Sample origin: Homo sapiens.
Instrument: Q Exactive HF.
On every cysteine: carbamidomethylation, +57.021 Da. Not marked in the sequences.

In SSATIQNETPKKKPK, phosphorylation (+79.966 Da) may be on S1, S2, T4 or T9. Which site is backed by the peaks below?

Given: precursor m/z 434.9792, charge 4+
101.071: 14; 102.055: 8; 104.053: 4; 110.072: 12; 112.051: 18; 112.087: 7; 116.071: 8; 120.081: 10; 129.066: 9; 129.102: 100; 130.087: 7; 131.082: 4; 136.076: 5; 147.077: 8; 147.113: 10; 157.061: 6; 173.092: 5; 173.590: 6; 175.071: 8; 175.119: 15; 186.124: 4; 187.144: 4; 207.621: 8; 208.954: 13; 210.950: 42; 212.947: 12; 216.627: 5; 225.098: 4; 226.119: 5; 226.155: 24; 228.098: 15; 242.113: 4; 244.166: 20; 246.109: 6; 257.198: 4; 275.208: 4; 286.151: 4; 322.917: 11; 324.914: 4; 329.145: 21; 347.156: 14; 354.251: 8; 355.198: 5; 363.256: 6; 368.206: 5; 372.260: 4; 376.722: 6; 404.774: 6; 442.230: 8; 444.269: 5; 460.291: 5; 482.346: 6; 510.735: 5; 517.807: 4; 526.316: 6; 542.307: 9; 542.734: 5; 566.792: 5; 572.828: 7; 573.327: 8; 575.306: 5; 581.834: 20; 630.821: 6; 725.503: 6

Ion evidence (b4 at 347.156 and y9(2+) at 575.306) fits T9, not T4. When tested against b2 at 175.071, b3 at 246.109 and b4 at 347.156, the placement at T9 holds and the placement at S2 does not. Judged by b2 at 175.071, b3 at 246.109 and b4 at 347.156, the fit is to T9 and not to S1. Modified at T9: SSATIQNET[Phospho]PKKKPK.

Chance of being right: 99%
Labelled peaks:
m/z 147.113: y1 +K
m/z 244.166: y2 +P
m/z 372.260: y3 +K
m/z 725.503: y6 +PKK
m/z 363.256: y6(2+)
m/z 575.306: y9(2+) +NET[Phospho]
m/z 175.071: b2 +SS
m/z 246.109: b3 +A
m/z 347.156: b4 +T
m/z 129.102: y1-H2O
m/z 130.087: y1-NH3
m/z 226.155: y2-H2O
m/z 354.251: y3-H2O
m/z 482.346: y4-H2O
m/z 404.774: y7-H3PO4(2+)
m/z 526.316: y9-H3PO4(2+)
m/z 566.792: y9-NH3(2+)
m/z 630.821: y10-NH3(2+)
m/z 157.061: b2-H2O
m/z 228.098: b3-H2O
m/z 329.145: b4-H2O
m/z 442.230: b5-H2O
m/z 147.077: a2
m/z 101.071: imm(Q)
m/z 102.055: imm(E)